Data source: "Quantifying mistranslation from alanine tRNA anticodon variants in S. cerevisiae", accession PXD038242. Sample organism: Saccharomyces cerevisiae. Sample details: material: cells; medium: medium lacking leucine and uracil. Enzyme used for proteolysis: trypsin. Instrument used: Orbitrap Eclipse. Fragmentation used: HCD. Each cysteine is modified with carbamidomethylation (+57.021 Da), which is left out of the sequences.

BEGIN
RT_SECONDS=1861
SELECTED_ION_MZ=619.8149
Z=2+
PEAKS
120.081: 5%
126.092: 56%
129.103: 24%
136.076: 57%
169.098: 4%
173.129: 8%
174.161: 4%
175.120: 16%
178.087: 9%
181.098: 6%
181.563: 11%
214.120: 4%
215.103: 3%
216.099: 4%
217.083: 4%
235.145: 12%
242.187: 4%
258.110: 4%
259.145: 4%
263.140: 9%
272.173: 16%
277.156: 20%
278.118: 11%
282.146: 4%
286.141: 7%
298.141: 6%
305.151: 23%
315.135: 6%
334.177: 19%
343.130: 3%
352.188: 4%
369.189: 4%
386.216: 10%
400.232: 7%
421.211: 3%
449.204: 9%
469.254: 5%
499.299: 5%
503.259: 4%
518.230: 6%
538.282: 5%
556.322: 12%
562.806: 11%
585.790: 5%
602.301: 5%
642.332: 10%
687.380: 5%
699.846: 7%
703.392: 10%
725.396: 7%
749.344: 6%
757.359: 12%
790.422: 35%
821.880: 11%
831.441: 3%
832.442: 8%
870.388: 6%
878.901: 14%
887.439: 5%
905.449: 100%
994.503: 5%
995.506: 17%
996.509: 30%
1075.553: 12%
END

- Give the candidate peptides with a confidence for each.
  YK(+42.01)DSFK(+42.01)NPR
Assignment confidence: 90%
Also possible: -

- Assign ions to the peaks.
  m/z 175.12: y1
m/z 272.17: y2
m/z 386.22: y3
m/z 556.32: y4
m/z 703.39: y5
m/z 790.42: y6
m/z 905.45: y7
m/z 1075.55: y8
m/z 538.28: y8++
m/z 334.18: b2
m/z 449.20: b3
m/z 369.19: y3-NH3
m/z 887.44: y7-H2O
m/z 518.23: b4-H2O
m/z 421.21: a3
m/z 286.14: K(+42.01)D internal
m/z 120.08: immonium F
m/z 126.09: immonium K(ac)-NH3
m/z 136.08: immonium Y

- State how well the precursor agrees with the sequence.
  Error +4.9 ppm vs. calculated m/z 619.8118.